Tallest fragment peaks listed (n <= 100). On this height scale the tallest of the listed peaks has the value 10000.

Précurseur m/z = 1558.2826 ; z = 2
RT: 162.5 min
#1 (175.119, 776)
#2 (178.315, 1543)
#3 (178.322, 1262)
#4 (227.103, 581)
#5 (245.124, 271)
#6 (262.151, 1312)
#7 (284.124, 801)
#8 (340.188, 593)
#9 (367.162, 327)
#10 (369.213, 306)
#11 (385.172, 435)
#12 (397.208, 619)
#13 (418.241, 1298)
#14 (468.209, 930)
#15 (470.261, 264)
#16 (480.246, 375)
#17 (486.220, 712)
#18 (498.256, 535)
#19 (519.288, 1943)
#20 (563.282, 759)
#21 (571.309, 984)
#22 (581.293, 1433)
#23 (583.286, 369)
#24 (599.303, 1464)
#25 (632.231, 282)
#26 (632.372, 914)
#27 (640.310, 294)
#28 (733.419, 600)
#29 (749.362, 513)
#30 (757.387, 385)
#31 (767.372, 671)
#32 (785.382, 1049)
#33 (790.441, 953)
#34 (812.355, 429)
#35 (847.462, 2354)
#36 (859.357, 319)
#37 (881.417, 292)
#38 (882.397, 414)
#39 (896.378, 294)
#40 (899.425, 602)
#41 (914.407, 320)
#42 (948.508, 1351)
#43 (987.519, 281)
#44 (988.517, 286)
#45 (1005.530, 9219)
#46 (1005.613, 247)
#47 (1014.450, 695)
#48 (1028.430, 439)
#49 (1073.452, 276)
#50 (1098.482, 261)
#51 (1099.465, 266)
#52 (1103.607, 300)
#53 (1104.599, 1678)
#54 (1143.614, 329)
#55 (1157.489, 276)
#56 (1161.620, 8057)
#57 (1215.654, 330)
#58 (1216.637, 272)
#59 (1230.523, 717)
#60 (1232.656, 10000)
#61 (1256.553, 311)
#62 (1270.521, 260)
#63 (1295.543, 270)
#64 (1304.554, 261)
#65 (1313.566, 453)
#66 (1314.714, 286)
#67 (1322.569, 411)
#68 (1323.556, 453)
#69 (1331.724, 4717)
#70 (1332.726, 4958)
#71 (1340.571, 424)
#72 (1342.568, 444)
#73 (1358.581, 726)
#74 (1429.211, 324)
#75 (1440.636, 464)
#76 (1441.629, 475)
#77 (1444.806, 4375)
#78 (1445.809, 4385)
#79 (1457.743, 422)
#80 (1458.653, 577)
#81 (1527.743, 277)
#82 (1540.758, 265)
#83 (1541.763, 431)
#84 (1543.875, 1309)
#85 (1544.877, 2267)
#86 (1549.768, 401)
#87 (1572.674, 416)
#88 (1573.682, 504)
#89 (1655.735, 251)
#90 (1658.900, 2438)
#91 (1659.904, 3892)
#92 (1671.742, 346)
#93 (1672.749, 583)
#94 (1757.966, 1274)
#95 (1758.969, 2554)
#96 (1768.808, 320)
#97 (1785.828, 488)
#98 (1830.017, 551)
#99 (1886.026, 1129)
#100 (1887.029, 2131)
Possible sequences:
1) TTGPEIWNDTDGAVDVLVAGVGTGGTITGVSR, probability 50%
2) TTGPEIWNDTDGAVDVLVAGVGTGGTLTGVSR, probability 50%
Observed mass: 3114.551 Da
Peak labels for the leading candidate: 175.119 is y1; 227.103 is internal-PE; 245.124 is y2-NH3; 262.151 is y2; 284.124 is internal-GPE; 340.188 is internal-PEI; 385.172 is internal-TGPE; 397.208 is internal-GPEI; 418.241 is y4; 468.209 is b5-H2O; 486.220 is b5; 519.288 is y5; 571.309 is a6; 581.293 is b6-H2O; 599.303 is b6; 632.372 is y6; 640.310 is internal-PEIWN; 733.419 is y7; 757.387 is a7; 767.372 is b7-H2O; 785.382 is b7; 790.441 is y8; 847.462 is y9; 881.417 is b8-H2O; 882.397 is b8-NH3; 899.425 is b8; 948.508 is y10; 987.519 is y11-H2O; 988.517 is y11-H2O 13C; 1005.530 is y11; 1014.450 is b9; 1098.482 is b10-NH3; 1104.599 is y12; 1143.614 is y13-H2O; 1161.620 is y13; 1230.523 is b11; 1232.656 is y14; 1270.521 is b12-NH3; 1331.724 is y15; 1332.726 is y15 13C; 1340.571 is b13-H2O; 1358.581 is b13; 1440.636 is b14-NH3; 1441.629 is b14-NH3 13C; 1444.806 is y16; 1445.809 is y16 13C; 1543.875 is y17; 1544.877 is y17 13C; 1549.768 is p-NH3++; 1572.674 is b15; 1573.682 is b15 13C; 1658.900 is y18; 1659.904 is y18 13C; 1671.742 is b16; 1672.749 is b16 13C; 1757.966 is y19; 1758.969 is y19 13C; 1886.026 is y21; 1887.029 is y21 13C

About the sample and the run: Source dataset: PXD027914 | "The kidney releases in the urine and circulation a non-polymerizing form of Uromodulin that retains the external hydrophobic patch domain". Sample details: organism: Homo sapiens; method: Orbitrap Fusion Lumos, trypsin digest, EThcD. Protein cleavage by trypsin. Ions fragmented via HCD.